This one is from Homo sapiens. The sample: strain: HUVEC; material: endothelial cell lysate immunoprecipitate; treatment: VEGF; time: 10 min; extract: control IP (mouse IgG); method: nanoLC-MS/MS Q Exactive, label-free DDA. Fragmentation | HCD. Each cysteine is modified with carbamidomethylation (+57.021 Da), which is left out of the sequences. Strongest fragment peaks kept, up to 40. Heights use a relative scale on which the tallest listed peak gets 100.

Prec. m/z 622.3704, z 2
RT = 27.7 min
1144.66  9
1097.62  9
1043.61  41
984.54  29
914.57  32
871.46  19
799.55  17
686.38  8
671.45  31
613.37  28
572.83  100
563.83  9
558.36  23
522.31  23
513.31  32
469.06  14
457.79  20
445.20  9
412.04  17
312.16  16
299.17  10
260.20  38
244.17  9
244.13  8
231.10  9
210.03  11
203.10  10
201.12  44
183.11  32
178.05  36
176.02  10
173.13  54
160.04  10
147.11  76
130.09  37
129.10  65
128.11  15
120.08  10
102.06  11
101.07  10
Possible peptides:
- VTEDKINALIK, firm, 99%
PTMs: none
Chemical formula: C55H98N14O18
Bonds covered: 9 of 10
From protein: Large ribosomal subunit protein P1 (RPLP1, P05386)
Protein's organism: Homo sapiens
Neutral mass: 1242.726 Da
Residues the ladder does not order: N7-A8
Peak annotations: 572.83: y10++; 147.11: y1+; 129.10: y1-H2O+; 173.13: a2+; 201.12: b2+; 1043.61: y9+; 260.20: y2+; 130.09: y1-NH3+; 914.57: y8+; 513.31: y9-H2O++; 183.11: b2-H2O+; 671.45: y6+; 984.54: b9+; 613.37: p-H2O++; 558.36: y5+; 522.31: y9++; 457.79: y8++; 871.46: b8+; 799.55: y7+; 312.16: b3-H2O+; 102.06: imm. E; 203.10: int TE-CO; 299.17: int INA; 1144.66: y10+; 445.20: b4+; 1097.62: b10+; 231.10: int TE; 563.83: y10-H2O++; 244.13: int DK; 686.38: b6+